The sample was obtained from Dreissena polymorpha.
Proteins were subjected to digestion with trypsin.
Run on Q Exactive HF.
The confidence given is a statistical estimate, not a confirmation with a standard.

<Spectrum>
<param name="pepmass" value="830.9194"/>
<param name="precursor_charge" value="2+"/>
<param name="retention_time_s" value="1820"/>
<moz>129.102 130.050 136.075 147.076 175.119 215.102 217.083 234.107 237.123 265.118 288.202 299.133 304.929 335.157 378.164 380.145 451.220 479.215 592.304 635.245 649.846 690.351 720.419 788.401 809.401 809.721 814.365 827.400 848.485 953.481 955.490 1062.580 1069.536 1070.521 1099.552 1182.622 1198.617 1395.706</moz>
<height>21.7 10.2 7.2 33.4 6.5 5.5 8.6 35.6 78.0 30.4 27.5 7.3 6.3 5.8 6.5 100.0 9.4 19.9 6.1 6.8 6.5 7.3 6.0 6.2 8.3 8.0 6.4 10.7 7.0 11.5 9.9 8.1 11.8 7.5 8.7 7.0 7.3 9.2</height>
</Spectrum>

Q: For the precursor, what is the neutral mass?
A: Neutral mass: 1659.824 Da; formula: (m/z − 1.00728) × 2.

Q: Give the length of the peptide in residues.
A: The peptide has 15 residues.

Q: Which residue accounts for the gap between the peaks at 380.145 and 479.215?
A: Taking the difference yields 99.070, in agreement with valine (V), residue mass 99.068.

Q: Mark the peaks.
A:
130.050 → y1-NH3
136.075 → Y immonium
147.076 → y1
215.102 → internal-DV
217.083 → y2-NH3
234.107 → y2
237.123 → a2
265.118 → b2
335.157 → y3
378.164 → internal-YDV
380.145 → b3
451.220 → a4
479.215 → b4
592.304 → b5
690.351 → y7
827.400 → y8
953.481 → b8-H2O
955.490 → y9
1069.536 → y10
1099.552 → b9
1182.622 → y11
1198.617 → b10

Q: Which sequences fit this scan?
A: TYDVINKHQVGATSQ
How sure: 99%

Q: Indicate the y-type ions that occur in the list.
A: y1, y2, y3, y7, y8, y9, y10 and y11.